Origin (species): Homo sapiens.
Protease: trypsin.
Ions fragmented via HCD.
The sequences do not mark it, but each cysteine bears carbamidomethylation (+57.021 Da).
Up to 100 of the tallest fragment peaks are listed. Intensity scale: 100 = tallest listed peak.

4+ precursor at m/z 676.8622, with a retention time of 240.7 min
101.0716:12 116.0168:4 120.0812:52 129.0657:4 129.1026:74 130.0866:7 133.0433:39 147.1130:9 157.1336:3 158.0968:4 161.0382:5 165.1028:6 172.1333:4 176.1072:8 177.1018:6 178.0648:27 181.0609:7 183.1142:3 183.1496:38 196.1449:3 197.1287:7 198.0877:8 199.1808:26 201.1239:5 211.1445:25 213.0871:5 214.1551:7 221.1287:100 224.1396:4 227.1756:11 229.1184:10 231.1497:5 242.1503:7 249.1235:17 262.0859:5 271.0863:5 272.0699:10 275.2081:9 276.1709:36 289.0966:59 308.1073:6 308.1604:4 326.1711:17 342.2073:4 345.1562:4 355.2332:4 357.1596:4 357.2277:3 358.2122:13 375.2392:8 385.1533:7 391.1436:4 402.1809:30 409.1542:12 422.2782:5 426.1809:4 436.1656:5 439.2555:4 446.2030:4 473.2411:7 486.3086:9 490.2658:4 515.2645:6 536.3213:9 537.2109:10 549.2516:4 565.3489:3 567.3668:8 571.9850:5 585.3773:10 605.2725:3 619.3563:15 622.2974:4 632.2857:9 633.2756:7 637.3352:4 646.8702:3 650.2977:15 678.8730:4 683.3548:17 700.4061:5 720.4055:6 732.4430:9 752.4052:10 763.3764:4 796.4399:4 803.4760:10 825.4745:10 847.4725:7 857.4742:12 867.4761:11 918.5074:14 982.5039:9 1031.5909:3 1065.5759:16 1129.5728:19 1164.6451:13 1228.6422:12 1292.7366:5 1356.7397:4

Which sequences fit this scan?
#1 TFCQLILDPIFKVFDAIM(+15.99)NFKK, probability 0.99

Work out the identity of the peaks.
221.1287 → a(2)
129.1026 → y(1)-18
120.0812 → imm(F)
133.0433 → imm(C(cam))
402.1809 → int CQL
1129.5728 → y(9)
683.3548 → y(5)
326.1711 → int LDP
249.1235 → b(2)
1065.5759 → y(9)-64
650.2977 → b(5)
619.3563 → y(5)-64
918.5074 → y(8)-64
1164.6451 → y(10)-64
358.2122 → int PIF
1228.6422 → y(10)
857.4742 → y(14)^2
101.0716 → imm(Q)
409.1542 → b(3)
867.4761 → y(7)
825.4745 → y(14)-64^2
752.4052 → y(12)^2
537.2109 → b(4)
803.4760 → y(7)-64
585.3773 → int PIFKV
536.3213 → y(4)
982.5039 → y(8)
486.3086 → int PIFK
632.2857 → b(5)-18
147.1130 → y(1)
275.2081 → y(2)
732.4430 → y(6)-64
375.2392 → int FKV
130.0866 → y(1)-17
473.2411 → int DPIF
633.2756 → b(5)-17
515.2645 → int CQLI
720.4055 → y(12)-64^2
422.2782 → y(3)
436.1656 → int FCQ
1292.7366 → y(11)-64
571.9850 → y(14)^3
439.2555 → int ILDP
678.8730 → y(11)^2
763.3764 → b(6)
391.1436 → b(3)-18
796.4399 → y(6)
490.2658 → int KVFD
549.2516 → int FCQL
1356.7397 → y(11)
355.2332 → int QLI
646.8702 → y(11)-64^2

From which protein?
Elongation factor 2 (EEF2, P13639), residues 288 to 309.

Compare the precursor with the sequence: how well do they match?
Taking 676.8615 as the calculated m/z, the error equals +1.1 ppm.